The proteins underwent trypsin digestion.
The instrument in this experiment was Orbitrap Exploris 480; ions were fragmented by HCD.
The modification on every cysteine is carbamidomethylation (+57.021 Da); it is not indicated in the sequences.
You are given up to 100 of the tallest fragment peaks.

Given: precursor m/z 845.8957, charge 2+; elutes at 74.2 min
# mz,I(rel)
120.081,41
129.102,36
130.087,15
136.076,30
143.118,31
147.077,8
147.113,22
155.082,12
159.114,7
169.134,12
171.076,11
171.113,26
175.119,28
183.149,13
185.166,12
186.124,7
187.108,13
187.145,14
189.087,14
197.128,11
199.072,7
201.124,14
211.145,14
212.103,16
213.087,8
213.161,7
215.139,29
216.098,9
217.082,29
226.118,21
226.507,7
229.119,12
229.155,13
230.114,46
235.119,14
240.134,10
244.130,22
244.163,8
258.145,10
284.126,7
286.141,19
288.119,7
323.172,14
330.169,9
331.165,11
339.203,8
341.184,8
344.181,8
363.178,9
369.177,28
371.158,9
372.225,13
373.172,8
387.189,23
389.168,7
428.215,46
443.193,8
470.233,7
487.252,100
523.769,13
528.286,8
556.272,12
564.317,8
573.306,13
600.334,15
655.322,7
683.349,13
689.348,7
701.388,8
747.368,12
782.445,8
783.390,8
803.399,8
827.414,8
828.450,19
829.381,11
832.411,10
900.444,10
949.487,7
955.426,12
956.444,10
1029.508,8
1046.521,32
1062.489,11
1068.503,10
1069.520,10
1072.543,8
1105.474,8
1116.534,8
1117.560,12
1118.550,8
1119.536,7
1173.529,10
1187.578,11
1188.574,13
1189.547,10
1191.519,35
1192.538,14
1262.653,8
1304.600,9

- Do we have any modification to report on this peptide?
  Modifications to report: none.

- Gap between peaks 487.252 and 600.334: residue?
  Peak-to-peak difference 113.082; matches leucine or isoleucine (L/I), residue mass 113.084.

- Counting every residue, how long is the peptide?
  Peptide length = 15 residues.

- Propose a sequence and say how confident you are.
  AVDTIEDDMTLPNEK, probable

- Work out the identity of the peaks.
  129.102 = y1-18 | 130.087 = y1-17 | 143.118 = a2 | 147.113 = y1 | 171.113 = b2 | 258.145 = a3 | 286.141 = b3 | 330.169 = internal DTI | 344.181 = internal TIE | 369.177 = b4-18 | 373.172 = y3-17 | 387.189 = b4 | 470.233 = y4-17 | 487.252 = y4 | 600.334 = y5 | 701.388 = y6 | 832.411 = y7 | 1062.489 = y9 | 1173.529 = y10-18 | 1191.519 = y10 | 1304.600 = y11

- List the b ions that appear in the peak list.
  b2, b3 and b4.

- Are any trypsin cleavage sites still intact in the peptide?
  None present.